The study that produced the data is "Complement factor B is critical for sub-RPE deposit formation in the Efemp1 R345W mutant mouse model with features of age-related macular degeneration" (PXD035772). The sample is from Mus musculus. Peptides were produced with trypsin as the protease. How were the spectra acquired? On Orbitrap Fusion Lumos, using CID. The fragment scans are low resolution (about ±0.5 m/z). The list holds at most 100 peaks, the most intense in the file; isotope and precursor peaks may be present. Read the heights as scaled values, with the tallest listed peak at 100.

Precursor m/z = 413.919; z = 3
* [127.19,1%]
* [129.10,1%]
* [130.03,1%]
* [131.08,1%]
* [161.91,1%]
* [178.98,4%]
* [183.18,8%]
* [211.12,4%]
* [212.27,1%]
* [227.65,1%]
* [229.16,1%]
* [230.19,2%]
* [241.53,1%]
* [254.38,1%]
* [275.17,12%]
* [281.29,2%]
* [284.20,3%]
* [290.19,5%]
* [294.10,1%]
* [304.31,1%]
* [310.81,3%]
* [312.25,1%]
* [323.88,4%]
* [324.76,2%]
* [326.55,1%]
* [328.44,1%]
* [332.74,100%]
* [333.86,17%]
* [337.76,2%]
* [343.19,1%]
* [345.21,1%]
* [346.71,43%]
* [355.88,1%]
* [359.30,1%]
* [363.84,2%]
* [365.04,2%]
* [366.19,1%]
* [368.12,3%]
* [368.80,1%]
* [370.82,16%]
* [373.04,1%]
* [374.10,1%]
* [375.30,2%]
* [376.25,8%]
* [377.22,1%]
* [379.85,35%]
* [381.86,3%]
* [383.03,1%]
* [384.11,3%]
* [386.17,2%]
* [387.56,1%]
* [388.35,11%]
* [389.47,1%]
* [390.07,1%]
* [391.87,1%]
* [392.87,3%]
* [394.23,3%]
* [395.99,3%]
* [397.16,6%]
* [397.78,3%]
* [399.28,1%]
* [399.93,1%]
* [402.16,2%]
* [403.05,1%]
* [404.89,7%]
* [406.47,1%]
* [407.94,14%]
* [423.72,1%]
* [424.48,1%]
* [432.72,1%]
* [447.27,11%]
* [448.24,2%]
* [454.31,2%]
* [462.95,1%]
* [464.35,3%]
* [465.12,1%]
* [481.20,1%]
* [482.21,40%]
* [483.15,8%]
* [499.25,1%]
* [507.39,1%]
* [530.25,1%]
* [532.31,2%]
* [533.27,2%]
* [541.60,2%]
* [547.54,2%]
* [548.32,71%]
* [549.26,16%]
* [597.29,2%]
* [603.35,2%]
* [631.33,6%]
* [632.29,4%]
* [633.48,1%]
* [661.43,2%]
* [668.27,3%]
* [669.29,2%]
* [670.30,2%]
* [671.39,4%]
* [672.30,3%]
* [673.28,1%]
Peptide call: (+229.16)-DHPITAK(+229.16) - 0.99
PTMs: a TMT 6/10/11-plex tag on the N-terminus and a TMT 6/10/11-plex tag on K7
Monoisotopic mass: 1238.7389 Da
Backbone bonds with an ion: 5 of 6
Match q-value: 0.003
Neutral mass: 1238.735 Da
Cleavage: one end was not made by the enzyme
Fragment annotation:
y3	548.32
b4++	346.71
b2	482.21
y5++	379.85
y3 iso1	549.26
y5-H2O++	370.82
parent-H2O+++	407.94
y3++	275.17
y2	447.27
b5-H2O++	388.35
b2 iso1	483.15
y1	376.25
b5++	397.16
y4	661.43
y2 iso1	448.24
y1 iso1	377.22